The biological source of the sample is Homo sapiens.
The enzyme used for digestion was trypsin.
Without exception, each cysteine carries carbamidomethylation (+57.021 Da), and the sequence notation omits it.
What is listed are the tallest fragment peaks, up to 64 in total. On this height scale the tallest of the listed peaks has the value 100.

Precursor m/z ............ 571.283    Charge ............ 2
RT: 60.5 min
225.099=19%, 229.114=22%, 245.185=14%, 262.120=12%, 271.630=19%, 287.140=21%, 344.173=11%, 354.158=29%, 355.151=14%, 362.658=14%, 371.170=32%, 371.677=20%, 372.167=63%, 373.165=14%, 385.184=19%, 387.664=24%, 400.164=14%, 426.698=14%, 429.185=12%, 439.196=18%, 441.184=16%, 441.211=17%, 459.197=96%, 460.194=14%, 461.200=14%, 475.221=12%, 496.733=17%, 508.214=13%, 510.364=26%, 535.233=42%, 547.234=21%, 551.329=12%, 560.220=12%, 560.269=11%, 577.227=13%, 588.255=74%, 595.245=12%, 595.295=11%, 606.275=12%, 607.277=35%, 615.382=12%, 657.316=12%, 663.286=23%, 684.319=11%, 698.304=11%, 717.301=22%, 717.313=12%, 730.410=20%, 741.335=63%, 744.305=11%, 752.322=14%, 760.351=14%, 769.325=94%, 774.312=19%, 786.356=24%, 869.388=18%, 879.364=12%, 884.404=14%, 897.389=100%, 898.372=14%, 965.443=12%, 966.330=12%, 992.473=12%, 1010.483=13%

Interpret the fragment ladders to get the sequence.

For precursor m/z 571.283 and charge 2+: neutral mass 1140.551 Da.

b series, read from the N-terminus, beginning at a proton (1.007):
b? 372.167: +371.160 = an open gap
b? 459.197: +87.030 = S
b? 606.275: +147.078 = F
b? 769.325: +163.050 = Y
b? 897.389: +128.064 = Q
b? 1010.483: +113.094 = L/I
End of the b ladder to MH+ - H2O: 113.07 = L/I

Result: <371.160>SFYQLL, incomplete where a mass is shown. Leu and Ile weigh the same, so both are written L.

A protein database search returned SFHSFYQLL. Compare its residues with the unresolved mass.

SFH accounts for the 371.160 gap (calc. 371.159).
Its calculated mass is 1140.560 Da, and the precursor gives 1140.551.

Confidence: 99%
Ions assigned: 245.185: y2; 372.167: b3; 459.197: b4; 606.275: b5; 769.325: b6; 897.389: b7; 1010.483: b8; 354.158: b3-H2O; 441.184: b4-H2O; 588.255: b5-H2O; 879.364: b7-H2O; 992.473: b8-H2O; 496.733: b8-H2O++; 344.173: a3; 741.335: a6; 439.196: int FYQ; 535.233: int HSFY